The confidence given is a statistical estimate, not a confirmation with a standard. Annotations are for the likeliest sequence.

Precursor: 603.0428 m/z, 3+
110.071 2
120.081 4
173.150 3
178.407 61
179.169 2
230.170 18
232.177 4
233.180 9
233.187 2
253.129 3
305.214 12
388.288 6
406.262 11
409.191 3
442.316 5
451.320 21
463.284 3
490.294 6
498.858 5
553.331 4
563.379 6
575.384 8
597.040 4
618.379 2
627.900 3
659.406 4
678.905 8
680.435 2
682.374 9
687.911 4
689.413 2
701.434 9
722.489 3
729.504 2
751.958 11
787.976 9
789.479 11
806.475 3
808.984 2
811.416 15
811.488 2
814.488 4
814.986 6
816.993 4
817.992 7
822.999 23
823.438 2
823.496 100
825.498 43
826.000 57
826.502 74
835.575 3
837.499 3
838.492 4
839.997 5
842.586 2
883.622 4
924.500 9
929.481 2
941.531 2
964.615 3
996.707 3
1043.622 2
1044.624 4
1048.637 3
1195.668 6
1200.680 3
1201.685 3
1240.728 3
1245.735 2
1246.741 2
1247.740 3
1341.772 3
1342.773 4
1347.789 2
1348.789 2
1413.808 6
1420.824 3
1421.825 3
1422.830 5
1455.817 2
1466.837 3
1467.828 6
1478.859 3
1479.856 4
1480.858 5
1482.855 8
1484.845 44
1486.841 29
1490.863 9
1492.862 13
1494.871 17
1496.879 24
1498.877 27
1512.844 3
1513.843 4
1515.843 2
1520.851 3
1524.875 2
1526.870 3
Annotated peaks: {"imm. F": 120.081, "cleaved tag": 305.214, "b1": 406.262, "y2++": 442.316, "y1": 451.320, "y3++": 498.858, "b2": 553.331, "y4++": 563.379, "precursor-H2O+++": 597.040, "y5++": 627.900, "b6++": 678.905, "b3": 682.374, "y6++": 701.434, "b4": 811.416, "y2": 883.622, "b5": 924.500, "y3": 996.707}
Shortlist:
1. [TMTpro]-TFEELK[TMTpro]K[TMTpro]: highly likely, 90%
Modifications: a TMTpro tag on the N-terminus, a TMTpro tag on K6 and a TMTpro tag on K7
Calculated mass: 1806.1073 Da
Mass error: -0.4 ppm
Share of listed intensity explained: 14%
Protein: Cell division cycle 5-like protein (CDC5L, Q99459)
Protein positions: 751-757

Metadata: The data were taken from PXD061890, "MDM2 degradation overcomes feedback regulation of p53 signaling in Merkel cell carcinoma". The sample comes from Homo sapiens. Enzyme: trypsin. How were the spectra acquired? On Orbitrap Fusion Lumos, using HCD.